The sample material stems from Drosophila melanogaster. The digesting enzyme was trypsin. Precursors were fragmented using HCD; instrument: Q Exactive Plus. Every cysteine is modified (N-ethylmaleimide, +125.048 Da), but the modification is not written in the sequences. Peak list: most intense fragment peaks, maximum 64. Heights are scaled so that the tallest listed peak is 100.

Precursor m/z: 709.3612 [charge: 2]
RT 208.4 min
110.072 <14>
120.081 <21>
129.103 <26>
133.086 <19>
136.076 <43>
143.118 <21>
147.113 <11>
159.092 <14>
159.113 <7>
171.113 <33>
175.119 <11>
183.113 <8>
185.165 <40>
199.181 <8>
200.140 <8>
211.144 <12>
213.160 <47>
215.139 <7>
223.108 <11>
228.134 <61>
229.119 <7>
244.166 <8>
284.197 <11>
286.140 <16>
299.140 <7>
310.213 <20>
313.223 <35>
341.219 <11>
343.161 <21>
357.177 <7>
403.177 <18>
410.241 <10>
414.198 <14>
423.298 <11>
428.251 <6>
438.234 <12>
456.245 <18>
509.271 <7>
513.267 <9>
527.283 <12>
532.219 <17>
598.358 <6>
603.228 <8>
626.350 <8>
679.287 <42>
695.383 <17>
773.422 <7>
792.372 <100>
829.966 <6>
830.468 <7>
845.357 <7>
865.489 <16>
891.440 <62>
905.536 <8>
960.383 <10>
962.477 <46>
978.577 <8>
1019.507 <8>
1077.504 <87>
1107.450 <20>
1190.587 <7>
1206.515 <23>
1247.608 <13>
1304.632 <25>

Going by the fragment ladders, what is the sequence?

Charge 2+ and m/z 709.3612 put the neutral mass of the precursor at 1416.708 Da.

The y ladder begins at 19.018 (water plus a proton) and is read from the C-terminus:
y1 175.119: +156.101 = R
y2 403.177: +228.058 = C(+125.05)
y3 532.219: +129.042 = E
y4 679.287: +147.068 = F
y5 792.372: +113.085 = L/I
y6 891.440: +99.068 = V
y7 962.477: +71.037 = A
y8 1077.504: +115.027 = D
y9 1190.587: +113.083 = L/I
y10 1247.608: +57.021 = G
y11 1304.632: +57.024 = G
Subtract the last y ion from the whole peptide (MH+): 113.08 = L/I

b series, N-terminal end first, starting from the mass of a proton (1.007):
b2 171.113: +170.106 = a gap (could be A + V, or G + L/I, in either order)
b3 228.134: +57.021 = G
b4 341.219: +113.085 = L/I
b5 456.245: +115.026 = D
b6 527.283: +71.038 = A
b7 626.350: +99.067 = V

The peptide in the match is LGGLDAVLFECR, at 1416.707 Da by calculation. The mass differences alone cannot distinguish L from I.

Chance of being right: 99%
Annotated peaks:
* 120.081 = imm F
* 143.118 = a(2)
* 171.113 = b(2)
* 175.119 = y(1)
* 200.140 = a(3)
* 228.134 = b(3)
* 229.119 = LD internal
* 284.197 = AVL internal
* 286.140 = GLD internal
* 313.223 = a(4)
* 341.219 = b(4)
* 343.161 = GGLD internal
* 357.177 = GLDA internal
* 403.177 = y(2)
* 428.251 = a(5)
* 438.234 = b(5)-H2O
* 456.245 = b(5)
* 509.271 = b(6)-H2O
* 527.283 = b(6)
* 532.219 = y(3)
* 598.358 = a(7)
* 626.350 = b(7)
* 679.287 = y(4)
* 792.372 = y(5)
* 891.440 = y(6)
* 962.477 = y(7)
* 1077.504 = y(8)
* 1190.587 = y(9)
* 1247.608 = y(10)
* 1304.632 = y(11)
Another precursor seems to contribute: VLVFDLECCK (2+, m/z 709.84): y(1) 147.113, b(2) 213.160, y(3) 603.228, y(5) 845.357, y(6) 960.383, y(7) 1107.450, y(8) 1206.515